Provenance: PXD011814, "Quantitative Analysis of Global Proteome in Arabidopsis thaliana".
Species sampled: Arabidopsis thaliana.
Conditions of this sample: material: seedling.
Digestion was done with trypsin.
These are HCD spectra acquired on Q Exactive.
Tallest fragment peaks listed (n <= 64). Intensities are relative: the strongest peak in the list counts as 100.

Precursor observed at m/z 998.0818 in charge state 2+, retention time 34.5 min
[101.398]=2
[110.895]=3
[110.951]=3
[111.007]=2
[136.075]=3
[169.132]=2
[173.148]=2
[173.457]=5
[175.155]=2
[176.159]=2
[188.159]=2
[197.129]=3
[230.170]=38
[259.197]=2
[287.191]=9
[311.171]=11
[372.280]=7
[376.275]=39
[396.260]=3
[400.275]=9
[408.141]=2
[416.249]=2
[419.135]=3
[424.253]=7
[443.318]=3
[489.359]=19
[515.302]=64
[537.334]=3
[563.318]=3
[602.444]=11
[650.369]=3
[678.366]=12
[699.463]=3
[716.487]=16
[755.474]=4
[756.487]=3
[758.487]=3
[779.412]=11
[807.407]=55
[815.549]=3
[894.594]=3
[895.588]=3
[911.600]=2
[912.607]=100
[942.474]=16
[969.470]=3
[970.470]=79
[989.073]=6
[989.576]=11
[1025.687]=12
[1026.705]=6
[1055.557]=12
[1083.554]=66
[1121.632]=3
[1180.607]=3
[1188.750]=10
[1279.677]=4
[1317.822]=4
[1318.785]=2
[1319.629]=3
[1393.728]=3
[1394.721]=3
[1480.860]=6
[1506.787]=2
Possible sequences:
1. [TMT6plex]-GLDYEYIPVNLLK[TMT6plex] (prob. 50%)
2. [TMT6plex]-GIDYEYIPVNLLK[TMT6plex] (prob. 50%)
The I/L forms fit the peaks equally well.
Neutral mass: 1994.149 Da
Peaks accounted for (best match): 912.607 -> y(6), 970.470 -> b(6), 1083.554 -> b(7), 515.302 -> b(3), 807.407 -> b(5), 376.275 -> y(1), 230.170 -> intact tag, 489.359 -> y(2), 942.474 -> a(6), 716.487 -> y(4), 1055.557 -> a(7), 1025.687 -> y(7), 678.366 -> b(4), 779.412 -> a(5), 989.576 -> p-NH3²⁺, 311.171 -> PVN internal, 602.444 -> y(3), 1188.750 -> y(8), 287.191 -> b(1), 400.275 -> b(2), 424.253 -> IPVN internal, 372.280 -> a(2), 1480.860 -> y(10), 989.073 -> p-H2O²⁺, 1279.677 -> b(9), 815.549 -> y(5), 1394.721 -> b(10) 13C, 895.588 -> y(6)-NH3, 650.369 -> a(4), 197.129 -> PV internal, 699.463 -> y(4)-NH3, 136.075 -> imm. Y, 1180.607 -> b(8), 1393.728 -> b(10), 259.197 -> a(1), 408.141 -> DYE internal, 169.132 -> PV-CO internal